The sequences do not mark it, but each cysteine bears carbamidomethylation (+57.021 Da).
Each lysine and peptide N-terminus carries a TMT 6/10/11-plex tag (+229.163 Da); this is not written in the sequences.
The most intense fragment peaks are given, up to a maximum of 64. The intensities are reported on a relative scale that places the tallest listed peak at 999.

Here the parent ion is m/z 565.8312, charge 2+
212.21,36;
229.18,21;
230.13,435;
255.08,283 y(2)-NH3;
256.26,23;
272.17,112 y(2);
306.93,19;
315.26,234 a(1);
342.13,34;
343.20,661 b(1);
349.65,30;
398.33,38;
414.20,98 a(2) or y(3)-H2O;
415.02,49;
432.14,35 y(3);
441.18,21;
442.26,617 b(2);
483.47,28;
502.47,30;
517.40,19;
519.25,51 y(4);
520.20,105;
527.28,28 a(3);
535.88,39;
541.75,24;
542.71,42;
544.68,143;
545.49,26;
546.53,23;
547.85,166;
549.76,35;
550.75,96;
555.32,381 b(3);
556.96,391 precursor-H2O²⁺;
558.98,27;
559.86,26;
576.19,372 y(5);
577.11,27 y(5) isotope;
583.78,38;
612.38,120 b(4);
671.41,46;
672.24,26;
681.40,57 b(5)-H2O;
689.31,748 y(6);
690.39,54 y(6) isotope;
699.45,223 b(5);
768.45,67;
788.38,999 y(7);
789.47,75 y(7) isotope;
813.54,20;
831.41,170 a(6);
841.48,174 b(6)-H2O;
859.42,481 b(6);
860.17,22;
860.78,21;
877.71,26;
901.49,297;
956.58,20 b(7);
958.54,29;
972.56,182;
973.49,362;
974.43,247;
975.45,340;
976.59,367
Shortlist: {"LVLGSCPR": "99%"}
Mods: only the fixed ones; Elemental formula: C46[13C]4H88N13[15N]O13S; Theoretical neutral mass: 1129.6481 Da; Share of listed intensity explained: 64%; Cleavages seen: 7 of 7; Precursor neutral mass: 1129.648 Da

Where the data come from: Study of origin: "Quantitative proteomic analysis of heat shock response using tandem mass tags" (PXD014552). Organism of origin: Saccharomyces cerevisiae. Yeast proteome changes during the heat shock response were quantified with TMT 2-plex labelling to assess the precision of peptide-level quantitation using multinotch MS3. Each labelled mix combines two conditions, was fractionated by basic-pH reversed-phase chromatography, and was analysed as a series of fractions; three such experiments were run. Conditions of this sample: run type: fraction series; method: TMT 2-plex, multinotch SPS-MS3, Orbitrap Fusion; fraction: super-fraction 10. Expect fragment mass errors of up to 0.5 m/z.